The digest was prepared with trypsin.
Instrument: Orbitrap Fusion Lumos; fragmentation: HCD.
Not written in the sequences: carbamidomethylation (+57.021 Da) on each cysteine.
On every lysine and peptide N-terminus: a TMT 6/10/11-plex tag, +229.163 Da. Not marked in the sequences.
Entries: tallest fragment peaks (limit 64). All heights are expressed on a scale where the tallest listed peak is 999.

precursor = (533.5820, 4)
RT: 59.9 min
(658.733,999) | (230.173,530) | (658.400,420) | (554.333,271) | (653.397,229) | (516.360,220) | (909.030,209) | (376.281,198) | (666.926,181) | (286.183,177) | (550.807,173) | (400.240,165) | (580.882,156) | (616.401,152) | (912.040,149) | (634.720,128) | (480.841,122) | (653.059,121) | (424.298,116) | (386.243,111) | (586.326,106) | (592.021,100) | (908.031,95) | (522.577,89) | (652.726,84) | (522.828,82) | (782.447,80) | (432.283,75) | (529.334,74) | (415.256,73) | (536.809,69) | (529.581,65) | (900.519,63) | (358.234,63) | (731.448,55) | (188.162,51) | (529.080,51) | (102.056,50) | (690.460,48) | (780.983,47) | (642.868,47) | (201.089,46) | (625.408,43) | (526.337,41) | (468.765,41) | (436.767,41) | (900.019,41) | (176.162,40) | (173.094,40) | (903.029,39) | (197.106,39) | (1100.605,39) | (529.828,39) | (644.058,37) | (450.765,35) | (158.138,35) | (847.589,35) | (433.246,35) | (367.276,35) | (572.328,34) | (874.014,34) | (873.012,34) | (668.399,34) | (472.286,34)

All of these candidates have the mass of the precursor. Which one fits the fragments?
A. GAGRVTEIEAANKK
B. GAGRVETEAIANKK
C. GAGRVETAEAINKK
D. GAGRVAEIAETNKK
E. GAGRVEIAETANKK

Answer: C

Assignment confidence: confident, 99%
Fragment ions:
mz,ion
376.281,y_1
367.276,y_2++
847.589,y_3
424.298,y_3++
480.841,y_4++
516.360,y_5++
580.882,y_6++
616.401,y_7++
666.926,y_8++
731.448,y_9++
780.983,y_10++
358.234,b_2
415.256,b_3
286.183,b_4++
400.240,b_6++
900.519,b_7
450.765,b_7++
1100.605,b_9
550.807,b_9++
586.326,b_10++
642.868,b_11++
554.333,b_4-NH3
653.397,b_5-NH3
782.447,b_6-NH3
529.080,prec-H2O++++
173.094,int TA
201.089,int AE
102.056,imm. E
230.173,cleaved tag
529.334,prec-H2O++++ 13C
529.581,prec-H2O++++ 13C2
529.828,prec-H2O++++ 13C3